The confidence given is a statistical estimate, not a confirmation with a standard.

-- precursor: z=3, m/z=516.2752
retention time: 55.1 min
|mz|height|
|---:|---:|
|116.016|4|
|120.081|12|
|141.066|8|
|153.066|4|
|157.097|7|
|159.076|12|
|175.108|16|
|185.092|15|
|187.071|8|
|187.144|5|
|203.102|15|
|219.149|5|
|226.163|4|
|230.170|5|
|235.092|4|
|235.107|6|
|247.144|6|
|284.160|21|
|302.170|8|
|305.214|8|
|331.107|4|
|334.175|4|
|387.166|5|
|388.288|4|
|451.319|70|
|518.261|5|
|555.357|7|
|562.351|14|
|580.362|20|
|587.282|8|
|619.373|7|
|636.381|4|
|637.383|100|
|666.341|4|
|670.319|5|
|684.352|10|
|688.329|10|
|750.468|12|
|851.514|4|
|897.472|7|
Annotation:
120.081: immonium F
159.076: int GE-CO
175.108: a2
185.092: b2-H2O
187.071: int GE
203.102: b2
219.149: int VF-CO
226.163: y1++
235.107: int FS
247.144: int VF
284.160: b3-H2O
302.170: b3
305.214: intact tag
334.175: int VFS
451.319: y1
518.261: b5-H2O
562.351: y2-H2O
580.362: y2
619.373: y3-H2O
637.383: y3
750.468: y4
851.514: y5
Candidate: TTVFSC[Carbamidomethyl]TLGEK[TMTpro]
Probability correct: 99%
Modifications: carbamidomethylation on C6 and a TMTpro tag on K11; Molecular formula: C61[13C]7H112N14[15N]2O22S; Monoisotopic mass: 1545.8033 Da; Error: +0.3 ppm; Bond coverage: 7 of 10; Source protein: Fatty acid-binding protein 5 (Fabp5, P55053); Location: 62-72; Species: Rattus norvegicus; Measured neutral mass: 1545.804 Da; Order not fixed by the main ion series: F4-C6

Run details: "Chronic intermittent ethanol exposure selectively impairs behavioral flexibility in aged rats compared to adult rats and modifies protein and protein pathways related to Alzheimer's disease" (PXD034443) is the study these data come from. Organism: Rattus norvegicus. Sample details: material: hippocampus; time: young adult (8 weeks old at start); tmt mix: ethanol gavage and water gavage rats; fraction: 23. Peptides were produced with trypsin as the protease. Recorded on Q Exactive HF.